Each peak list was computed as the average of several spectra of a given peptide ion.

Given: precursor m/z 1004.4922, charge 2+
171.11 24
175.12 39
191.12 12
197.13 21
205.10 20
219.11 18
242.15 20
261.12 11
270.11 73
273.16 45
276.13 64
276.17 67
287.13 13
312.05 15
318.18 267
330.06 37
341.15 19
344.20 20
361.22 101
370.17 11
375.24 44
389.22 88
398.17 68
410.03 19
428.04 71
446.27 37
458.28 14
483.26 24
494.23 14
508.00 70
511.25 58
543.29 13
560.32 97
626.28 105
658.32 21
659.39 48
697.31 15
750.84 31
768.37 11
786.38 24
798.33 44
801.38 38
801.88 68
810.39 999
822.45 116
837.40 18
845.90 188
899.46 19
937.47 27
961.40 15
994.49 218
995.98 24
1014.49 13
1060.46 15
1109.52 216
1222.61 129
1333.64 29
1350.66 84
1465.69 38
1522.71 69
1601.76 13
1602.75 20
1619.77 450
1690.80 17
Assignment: IGFAPGDQLDGDYVNAVTR
ID confidence: 99%
Modified residues: none
Formula: C88H134N24O30
Theoretical neutral mass: 2006.9698 Da
Bond coverage: 17 of 18
Order taken from the database: I1-G2
Matched peaks: [(175.12, "y1"), (276.17, "y2"), (375.24, "y3"), (446.27, "y4"), (560.32, "y5"), (659.39, "y6"), (822.45, "y7"), (937.47, "y8"), (994.49, "y9"), (1109.52, "y10"), (1222.61, "y11"), (1350.66, "y12"), (1465.69, "y13"), (1522.71, "y14"), (1619.77, "y15"), (810.39, "y15^2"), (1690.80, "y16"), (845.90, "y16^2"), (171.11, "b2"), (318.18, "b3"), (389.22, "b4"), (543.29, "b6"), (658.32, "b7"), (786.38, "b8"), (899.46, "b9"), (1014.49, "b10"), (1333.64, "y12-NH3"), (1601.76, "y15-H2O"), (1602.75, "y15-NH3"), (801.38, "y15-H2O^2"), (801.88, "y15-NH3^2"), (837.40, "y16-NH3^2"), (768.37, "b8-H2O"), (361.22, "a4"), (995.98, "prec-NH3^2"), (191.12, "int FA-CO"), (205.10, "int GF"), (219.11, "int FA"), (242.15, "int QL"), (270.11, "int PGD"), (276.13, "int GFA"), (341.15, "int APGD"), (398.17, "int PGDQ"), (511.25, "int PGDQL"), (626.28, "int PGDQLD")]

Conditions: The biological source of the sample is Escherichia coli. Fragmentation by HCD.